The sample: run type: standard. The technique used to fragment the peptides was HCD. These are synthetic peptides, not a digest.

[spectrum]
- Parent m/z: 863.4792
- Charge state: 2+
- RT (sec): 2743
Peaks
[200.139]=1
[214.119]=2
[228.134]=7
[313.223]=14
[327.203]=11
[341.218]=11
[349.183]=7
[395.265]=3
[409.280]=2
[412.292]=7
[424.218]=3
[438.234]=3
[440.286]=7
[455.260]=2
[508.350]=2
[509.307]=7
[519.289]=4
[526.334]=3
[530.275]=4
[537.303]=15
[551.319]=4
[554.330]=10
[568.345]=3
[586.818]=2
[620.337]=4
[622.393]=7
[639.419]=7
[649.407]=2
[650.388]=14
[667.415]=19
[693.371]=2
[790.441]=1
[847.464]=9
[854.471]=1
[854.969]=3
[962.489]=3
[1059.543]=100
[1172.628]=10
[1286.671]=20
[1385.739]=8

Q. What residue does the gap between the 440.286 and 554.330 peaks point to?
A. The two peaks differ by 114.044; this matches asparagine (N), residue mass 114.043.

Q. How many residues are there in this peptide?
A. It has 18 residues.

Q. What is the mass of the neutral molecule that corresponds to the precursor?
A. 1724.944 Da; that is (m/z − 1.00728) times 2.

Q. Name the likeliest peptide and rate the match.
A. LGGIVNLPDGGITGISSR
How sure: near certain, 99%

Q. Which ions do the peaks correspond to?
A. [(200.139, "a3"), (214.119, "int VN"), (228.134, "b3"), (313.223, "a4"), (327.203, "int IVN"), (341.218, "b4"), (349.183, "y3"), (412.292, "a5"), (440.286, "b5"), (519.289, "y5"), (526.334, "a6"), (530.275, "y11²⁺"), (537.303, "b6-NH3"), (554.330, "b6"), (586.818, "y12²⁺"), (620.337, "y6"), (639.419, "a7"), (649.407, "b7-H2O"), (650.388, "b7-NH3"), (667.415, "b7"), (693.371, "y14²⁺"), (790.441, "y8"), (847.464, "y9"), (854.471, "precursor-H2O²⁺"), (854.969, "precursor-NH3²⁺"), (962.489, "y10"), (1059.543, "y11"), (1172.628, "y12"), (1286.671, "y13"), (1385.739, "y14")]

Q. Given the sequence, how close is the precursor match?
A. We calculate m/z 863.4783, so the error is +1.0 ppm.

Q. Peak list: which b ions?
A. b3, b4, b5, b6 and b7.

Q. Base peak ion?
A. Ion y11 is the peak at m/z 1059.543: the last 11 residues (PDGGITGISSR), charge 1+.